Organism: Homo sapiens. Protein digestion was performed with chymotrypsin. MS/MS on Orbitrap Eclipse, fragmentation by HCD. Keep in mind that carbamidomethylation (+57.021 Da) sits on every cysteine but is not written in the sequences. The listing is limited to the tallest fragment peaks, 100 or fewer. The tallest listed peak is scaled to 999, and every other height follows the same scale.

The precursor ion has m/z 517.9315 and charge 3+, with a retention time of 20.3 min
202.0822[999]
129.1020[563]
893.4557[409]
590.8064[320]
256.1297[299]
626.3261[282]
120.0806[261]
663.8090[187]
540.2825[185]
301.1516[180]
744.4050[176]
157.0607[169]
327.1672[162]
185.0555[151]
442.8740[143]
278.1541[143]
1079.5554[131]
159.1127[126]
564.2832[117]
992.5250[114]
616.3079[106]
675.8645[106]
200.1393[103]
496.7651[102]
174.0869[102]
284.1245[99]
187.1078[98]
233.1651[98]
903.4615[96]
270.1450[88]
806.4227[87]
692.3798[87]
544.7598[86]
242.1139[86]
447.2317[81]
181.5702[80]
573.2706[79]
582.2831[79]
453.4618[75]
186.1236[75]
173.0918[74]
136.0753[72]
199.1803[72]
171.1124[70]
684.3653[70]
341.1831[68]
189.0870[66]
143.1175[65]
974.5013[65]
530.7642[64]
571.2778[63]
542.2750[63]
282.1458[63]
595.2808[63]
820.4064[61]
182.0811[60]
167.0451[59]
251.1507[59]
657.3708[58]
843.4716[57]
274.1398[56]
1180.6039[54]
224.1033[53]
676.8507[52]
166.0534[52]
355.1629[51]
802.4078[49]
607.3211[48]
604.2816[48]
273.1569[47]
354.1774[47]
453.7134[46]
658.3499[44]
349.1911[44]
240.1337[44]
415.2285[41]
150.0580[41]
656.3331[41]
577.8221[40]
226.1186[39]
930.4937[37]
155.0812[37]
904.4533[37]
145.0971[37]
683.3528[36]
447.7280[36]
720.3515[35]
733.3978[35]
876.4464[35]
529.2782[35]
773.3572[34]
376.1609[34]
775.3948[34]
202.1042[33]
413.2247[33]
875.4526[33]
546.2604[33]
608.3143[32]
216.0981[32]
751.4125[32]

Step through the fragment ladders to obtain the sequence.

Converting the precursor at m/z 517.9315 (3+) to neutral mass gives 1550.773 Da.

Take water plus a proton (19.018) as the start and read the y series from the C-terminus:
y1 150.0580: +131.0402 = M
y2 278.1541: +128.0961 = K
y3 349.1911: +71.0370 = A
y5 564.2832: +215.0921 = a mass that would fit N + T, or Q + S
y6 692.3798: +128.0966 = K
y7 806.4227: +114.0429 = N
y8 893.4557: +87.0330 = S
y9 992.5250: +99.0693 = V
y10 1079.5554: +87.0304 = S
y11 1180.6039: +101.0485 = T
From the last y ion to the intact peptide (MH+): 371.18 = a stretch that the mass alone does not identify

b ladder (N-terminus first), start = proton (1.007):
b2 202.0822: +201.0749 = a mass that would fit N + S
b3 301.1516: +99.0694 = V

From b 301.1516, y 1180.6039 and the neutral mass: 71.03 = A

The steps fix [gap 201.0749]VATSVSNK[gap 215.0921]AKM, where a mass stands for residues that they leave open.

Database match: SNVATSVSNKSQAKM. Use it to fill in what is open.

201.0749: SN, 201.075 by calculation
215.0921: SQ, 215.091 by calculation
Total: 1550.772 Da calculated, 1550.773 Da from the precursor.

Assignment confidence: very strong, 99%
Fragment assignments: 143.1175 = internal VA-CO; 145.0971 = internal AT-CO; 150.0580 = y1; 155.0812 = internal AT-H2O; 159.1127 = internal SV-CO; 171.1124 = internal VA; 173.0918 = internal AT; 174.0869 = a2; 185.0555 = b2-NH3; 187.1078 = internal SV; 189.0870 = internal TS; 200.1393 = internal AK; 202.0822 = b2; 216.0981 = internal SQ; 256.1297 = internal SVS-H2O; 273.1569 = a3; 274.1398 = internal SVS; 278.1541 = y2; 284.1245 = b3-NH3; 301.1516 = b3; 349.1911 = y3; 354.1774 = b4-H2O; 355.1629 = b4-NH3; 415.2285 = internal KSQA; 447.2317 = y8++; 496.7651 = y9++; 540.2825 = y10++; 564.2832 = y5; 590.8064 = y11++; 626.3261 = y12++; 675.8645 = y13++; 692.3798 = y6; 806.4227 = y7; 875.4526 = y8-H2O; 893.4557 = y8; 992.5250 = y9; 1079.5554 = y10; 1180.6039 = y11